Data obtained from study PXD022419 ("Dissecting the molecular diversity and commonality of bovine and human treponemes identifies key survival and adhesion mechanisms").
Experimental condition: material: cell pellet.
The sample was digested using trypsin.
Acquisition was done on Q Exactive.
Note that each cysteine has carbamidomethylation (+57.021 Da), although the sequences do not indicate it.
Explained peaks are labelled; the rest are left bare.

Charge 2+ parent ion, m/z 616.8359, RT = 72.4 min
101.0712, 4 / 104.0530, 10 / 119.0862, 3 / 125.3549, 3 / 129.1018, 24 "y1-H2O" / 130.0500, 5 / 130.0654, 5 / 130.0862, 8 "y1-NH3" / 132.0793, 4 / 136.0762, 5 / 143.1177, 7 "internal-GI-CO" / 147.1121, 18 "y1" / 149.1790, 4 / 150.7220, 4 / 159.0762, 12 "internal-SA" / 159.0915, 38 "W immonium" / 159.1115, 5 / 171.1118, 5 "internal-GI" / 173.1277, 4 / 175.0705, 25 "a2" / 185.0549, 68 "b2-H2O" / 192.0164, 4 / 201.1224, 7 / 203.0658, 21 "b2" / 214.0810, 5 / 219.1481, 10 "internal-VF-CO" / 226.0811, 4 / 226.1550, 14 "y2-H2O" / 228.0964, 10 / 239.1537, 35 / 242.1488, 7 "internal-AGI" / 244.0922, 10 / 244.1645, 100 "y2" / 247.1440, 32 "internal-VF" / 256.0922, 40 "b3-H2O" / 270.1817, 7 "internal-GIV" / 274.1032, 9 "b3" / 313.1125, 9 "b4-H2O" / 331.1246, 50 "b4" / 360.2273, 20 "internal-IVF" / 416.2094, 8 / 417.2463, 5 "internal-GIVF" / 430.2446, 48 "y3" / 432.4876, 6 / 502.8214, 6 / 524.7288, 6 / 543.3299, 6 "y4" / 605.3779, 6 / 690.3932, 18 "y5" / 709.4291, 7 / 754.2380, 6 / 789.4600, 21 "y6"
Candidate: DSAGIVFIWPK [high]
Modifications: none
Chemical formula: C60H89N13O15
Backbone bonds with an ion: 9 of 10
Protein match: GGDEF domain-containing protein (HMPREF9195_01589, A0AA87TEL5)
Position in protein: 89-99
Order not fixed by the main ion series: D1-S2